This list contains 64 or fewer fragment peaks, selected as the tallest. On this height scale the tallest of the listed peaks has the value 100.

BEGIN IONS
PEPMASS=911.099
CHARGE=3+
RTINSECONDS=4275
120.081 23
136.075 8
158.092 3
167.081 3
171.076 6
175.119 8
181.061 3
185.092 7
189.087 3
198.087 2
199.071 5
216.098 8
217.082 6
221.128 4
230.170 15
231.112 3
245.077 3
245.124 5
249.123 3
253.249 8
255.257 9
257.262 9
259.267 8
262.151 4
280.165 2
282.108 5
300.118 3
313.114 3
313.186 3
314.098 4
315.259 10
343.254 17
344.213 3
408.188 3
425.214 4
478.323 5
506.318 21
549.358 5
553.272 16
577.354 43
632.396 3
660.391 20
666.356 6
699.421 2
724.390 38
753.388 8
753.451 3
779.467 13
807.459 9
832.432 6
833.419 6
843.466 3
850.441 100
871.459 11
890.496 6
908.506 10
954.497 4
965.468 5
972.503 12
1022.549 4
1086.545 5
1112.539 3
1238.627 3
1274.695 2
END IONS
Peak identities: 175.119 [y1]; 262.151 [y2]; 425.214 [y3]; 553.272 [y5]; 666.356 [y6]; 753.388 [y7]; 850.441 [y8]; 965.468 [y9]; 1112.539 [y10]; 343.254 [b1]; 506.318 [b2]; 577.354 [b3]; 724.390 [b4]; 871.459 [b5]; 972.503 [b6]; 1086.545 [b7]; 158.092 [y1-NH3]; 245.124 [y2-NH3]; 408.188 [y3-NH3]; 832.432 [y8-H2O]; 833.419 [y8-NH3]; 660.391 [b4-CH4SO]; 807.459 [b5-CH4SO]; 908.506 [b6-CH4SO]; 954.497 [b6-H2O]; 1022.549 [b7-CH4SO]; 1238.627 [b9-CH4SO]; 315.259 [a1]; 478.323 [a2]; 549.358 [a3]; 843.466 [a5]; 167.081 [int(PS-H2O)]; 171.076 [int(ST-H2O)]; 185.092 [int(PS)]; 189.087 [int(ST)]; 198.087 [int(TN-H2O)]; 199.071 [int(TD-H2O)]; 216.098 [int(TN)]; 217.082 [int(TD)]; 221.128 [int(FT-CO)]; 231.112 [int(FT-H2O)]; 245.077 [int(DE)]; 249.123 [int(FT)]; 282.108 [int(DPS-H2O)]; 300.118 [int(DPS)]; 120.081 [imm F]; 136.075 [imm Y]; 230.170 [cleaved tag]
Rank 1: [+229.1629]-IYAM[+15.9949]FTNTDESTFDPSIGAYSR, 99%
Mods: a TMT 6/10/11-plex tag on the N-terminus and oxidation on M4 | Formula: C118[13C]4H180N27[15N]O41S | Explained intensity: 86% | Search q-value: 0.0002 | Source protein: Cupin type-1 domain-containing protein (KIW84_024656, A0A9D5BCZ9) | Position in protein: 152-173 | Measured neutral mass: 2730.275 Da

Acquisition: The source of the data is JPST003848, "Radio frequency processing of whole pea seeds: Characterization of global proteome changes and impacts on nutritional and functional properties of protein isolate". Sample species: Lathyrus oleraceus subsp. oleraceus. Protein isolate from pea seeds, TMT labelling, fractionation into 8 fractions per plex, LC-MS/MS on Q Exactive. Sample details: material: seed protein isolate. Cleaved with trypsin. The measurements were made on Q Exactive.